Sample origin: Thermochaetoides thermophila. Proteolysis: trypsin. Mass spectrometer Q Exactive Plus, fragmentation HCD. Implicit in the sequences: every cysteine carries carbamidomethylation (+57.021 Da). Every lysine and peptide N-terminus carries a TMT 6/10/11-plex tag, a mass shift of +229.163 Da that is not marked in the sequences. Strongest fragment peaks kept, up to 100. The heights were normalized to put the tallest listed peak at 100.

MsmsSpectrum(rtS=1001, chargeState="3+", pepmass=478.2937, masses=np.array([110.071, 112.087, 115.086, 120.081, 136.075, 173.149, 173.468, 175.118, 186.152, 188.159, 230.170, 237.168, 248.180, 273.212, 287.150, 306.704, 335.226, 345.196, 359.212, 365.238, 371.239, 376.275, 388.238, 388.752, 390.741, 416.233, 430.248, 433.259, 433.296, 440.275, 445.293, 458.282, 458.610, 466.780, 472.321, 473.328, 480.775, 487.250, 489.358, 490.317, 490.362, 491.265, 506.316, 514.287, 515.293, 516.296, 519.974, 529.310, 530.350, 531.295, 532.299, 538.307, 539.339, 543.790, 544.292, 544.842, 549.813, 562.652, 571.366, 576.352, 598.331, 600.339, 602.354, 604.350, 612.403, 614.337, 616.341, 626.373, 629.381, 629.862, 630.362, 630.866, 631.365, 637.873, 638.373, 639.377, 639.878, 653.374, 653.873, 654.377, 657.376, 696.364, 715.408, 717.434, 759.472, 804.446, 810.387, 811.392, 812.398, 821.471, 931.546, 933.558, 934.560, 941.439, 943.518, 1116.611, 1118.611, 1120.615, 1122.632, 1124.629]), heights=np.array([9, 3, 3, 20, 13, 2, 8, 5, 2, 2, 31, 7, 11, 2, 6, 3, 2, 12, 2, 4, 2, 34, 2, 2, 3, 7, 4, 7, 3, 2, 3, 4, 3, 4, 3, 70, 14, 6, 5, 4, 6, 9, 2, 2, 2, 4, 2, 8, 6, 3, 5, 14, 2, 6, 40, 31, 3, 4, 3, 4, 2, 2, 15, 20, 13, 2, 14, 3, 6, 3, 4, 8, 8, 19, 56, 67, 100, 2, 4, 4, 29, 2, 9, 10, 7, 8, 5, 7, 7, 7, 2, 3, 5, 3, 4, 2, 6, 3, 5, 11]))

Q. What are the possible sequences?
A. N(+0.98)AQLFRPK
Est. probability: 99%

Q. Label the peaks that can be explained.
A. 376.28 -> y1+ | 473.33 -> y2+ | 237.17 -> y2++ | 388.75 -> y4++ | 445.29 -> y5++ | 544.84 -> y7++ | 345.20 -> b1+ | 416.23 -> b2+ | 544.29 -> b3+ | 657.38 -> b4+ | 804.45 -> b5+ | 480.78 -> b6++ | 612.40 -> y3-NH3+ | 306.70 -> y3-NH3++ | 759.47 -> y4-NH3+ | 943.52 -> b6-NH3+ | 388.24 -> a2+ | 516.30 -> a3+ | 629.38 -> a4+ | 112.09 -> imm R-NH3 | 120.08 -> imm F | 230.17 -> tag ion

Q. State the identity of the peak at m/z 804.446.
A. At m/z 804.446 the ion is b5+, which denotes the first 5 residues (NAQLF), charge 1+.

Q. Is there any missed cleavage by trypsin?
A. None present.

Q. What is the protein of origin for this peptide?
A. Serine hydroxymethyltransferase (CTHT_0016310, G0S282, Chaetomium thermophilum), residues 188 to 195.